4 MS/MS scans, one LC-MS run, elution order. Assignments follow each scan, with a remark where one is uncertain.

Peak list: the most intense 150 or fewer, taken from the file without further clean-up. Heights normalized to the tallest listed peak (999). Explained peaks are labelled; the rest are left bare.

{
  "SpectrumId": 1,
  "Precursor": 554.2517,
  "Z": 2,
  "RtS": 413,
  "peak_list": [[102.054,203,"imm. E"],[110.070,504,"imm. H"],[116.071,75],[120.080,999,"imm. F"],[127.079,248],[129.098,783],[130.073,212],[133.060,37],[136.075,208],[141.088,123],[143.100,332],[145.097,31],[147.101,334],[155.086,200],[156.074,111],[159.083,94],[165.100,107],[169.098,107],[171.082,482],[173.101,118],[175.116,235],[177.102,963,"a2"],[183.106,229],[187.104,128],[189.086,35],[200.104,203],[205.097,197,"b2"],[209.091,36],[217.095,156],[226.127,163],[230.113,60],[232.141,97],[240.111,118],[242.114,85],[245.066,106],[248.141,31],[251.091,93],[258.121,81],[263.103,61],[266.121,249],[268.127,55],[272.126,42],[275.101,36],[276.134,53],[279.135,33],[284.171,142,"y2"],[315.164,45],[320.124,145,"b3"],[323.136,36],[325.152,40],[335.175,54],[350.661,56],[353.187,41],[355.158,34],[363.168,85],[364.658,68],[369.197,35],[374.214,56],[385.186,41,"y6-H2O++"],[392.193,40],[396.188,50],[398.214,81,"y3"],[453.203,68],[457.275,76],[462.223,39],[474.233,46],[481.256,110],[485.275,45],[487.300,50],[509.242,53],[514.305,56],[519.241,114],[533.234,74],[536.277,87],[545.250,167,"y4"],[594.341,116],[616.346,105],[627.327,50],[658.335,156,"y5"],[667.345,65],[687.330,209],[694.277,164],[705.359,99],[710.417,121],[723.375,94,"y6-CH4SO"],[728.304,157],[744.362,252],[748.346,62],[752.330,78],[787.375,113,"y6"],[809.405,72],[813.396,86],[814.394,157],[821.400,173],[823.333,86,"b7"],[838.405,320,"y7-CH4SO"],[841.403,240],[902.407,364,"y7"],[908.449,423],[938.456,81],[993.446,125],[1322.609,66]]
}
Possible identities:
  GFDELM[+15.9949]NHK via the M+1 peak (prob. 80%)

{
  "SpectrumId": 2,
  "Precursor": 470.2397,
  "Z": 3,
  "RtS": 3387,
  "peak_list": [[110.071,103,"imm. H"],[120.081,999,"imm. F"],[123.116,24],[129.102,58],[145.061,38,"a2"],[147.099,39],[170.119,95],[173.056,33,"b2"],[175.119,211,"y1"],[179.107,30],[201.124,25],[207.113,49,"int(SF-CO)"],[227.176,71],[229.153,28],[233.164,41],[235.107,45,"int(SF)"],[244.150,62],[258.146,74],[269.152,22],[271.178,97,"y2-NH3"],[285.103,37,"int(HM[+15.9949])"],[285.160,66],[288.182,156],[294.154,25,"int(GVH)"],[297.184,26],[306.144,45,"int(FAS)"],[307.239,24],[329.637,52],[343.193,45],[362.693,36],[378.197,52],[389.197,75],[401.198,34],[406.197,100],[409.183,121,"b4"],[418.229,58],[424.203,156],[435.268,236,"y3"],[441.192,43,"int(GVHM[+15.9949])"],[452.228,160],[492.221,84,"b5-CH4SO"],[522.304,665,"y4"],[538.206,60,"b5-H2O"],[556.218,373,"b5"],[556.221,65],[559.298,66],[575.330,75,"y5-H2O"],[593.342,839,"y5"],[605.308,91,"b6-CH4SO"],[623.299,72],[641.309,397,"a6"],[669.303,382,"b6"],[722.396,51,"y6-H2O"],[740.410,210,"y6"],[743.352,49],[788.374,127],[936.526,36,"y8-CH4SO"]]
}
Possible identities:
  N[+0.9840]GVHM[+15.9949]IFASFIR (prob. 98%)

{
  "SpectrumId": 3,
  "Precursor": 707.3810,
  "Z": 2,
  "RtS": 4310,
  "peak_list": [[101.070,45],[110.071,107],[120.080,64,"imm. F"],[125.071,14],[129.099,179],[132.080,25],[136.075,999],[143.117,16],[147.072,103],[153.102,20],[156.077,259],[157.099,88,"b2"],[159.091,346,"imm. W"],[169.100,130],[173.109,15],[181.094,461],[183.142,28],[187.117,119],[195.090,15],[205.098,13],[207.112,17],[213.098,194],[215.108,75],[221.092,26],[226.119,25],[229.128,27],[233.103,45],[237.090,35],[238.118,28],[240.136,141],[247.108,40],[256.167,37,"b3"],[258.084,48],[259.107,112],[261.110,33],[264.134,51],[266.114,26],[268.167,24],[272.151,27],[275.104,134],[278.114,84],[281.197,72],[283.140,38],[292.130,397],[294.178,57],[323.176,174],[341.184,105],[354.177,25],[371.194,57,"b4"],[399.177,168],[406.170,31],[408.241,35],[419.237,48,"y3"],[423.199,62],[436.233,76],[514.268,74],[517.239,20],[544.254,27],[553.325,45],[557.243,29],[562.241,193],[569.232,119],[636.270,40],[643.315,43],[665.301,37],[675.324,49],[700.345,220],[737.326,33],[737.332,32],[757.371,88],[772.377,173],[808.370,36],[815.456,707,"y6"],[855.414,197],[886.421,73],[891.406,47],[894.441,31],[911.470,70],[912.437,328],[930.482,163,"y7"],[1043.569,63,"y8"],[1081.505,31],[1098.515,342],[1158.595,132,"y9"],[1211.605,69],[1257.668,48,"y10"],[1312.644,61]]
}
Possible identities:
  GVVDIDPWLRPF (prob. 99%)

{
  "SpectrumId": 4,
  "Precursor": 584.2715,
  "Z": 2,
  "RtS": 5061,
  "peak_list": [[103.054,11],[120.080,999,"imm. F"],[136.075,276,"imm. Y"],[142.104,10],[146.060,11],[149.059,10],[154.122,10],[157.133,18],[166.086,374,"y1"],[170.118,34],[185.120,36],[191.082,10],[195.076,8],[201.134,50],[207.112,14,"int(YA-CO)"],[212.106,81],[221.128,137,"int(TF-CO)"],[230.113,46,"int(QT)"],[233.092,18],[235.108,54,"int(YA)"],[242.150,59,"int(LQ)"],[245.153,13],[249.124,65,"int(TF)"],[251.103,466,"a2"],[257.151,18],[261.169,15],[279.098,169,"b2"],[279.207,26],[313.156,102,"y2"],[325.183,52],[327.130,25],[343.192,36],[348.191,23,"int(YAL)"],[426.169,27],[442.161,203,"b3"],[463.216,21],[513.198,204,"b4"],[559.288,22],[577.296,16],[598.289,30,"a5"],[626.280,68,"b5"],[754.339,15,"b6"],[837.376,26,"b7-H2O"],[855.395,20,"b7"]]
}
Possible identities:
  DYYALQTFF (prob. 99%)

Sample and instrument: The protease used was trypsin.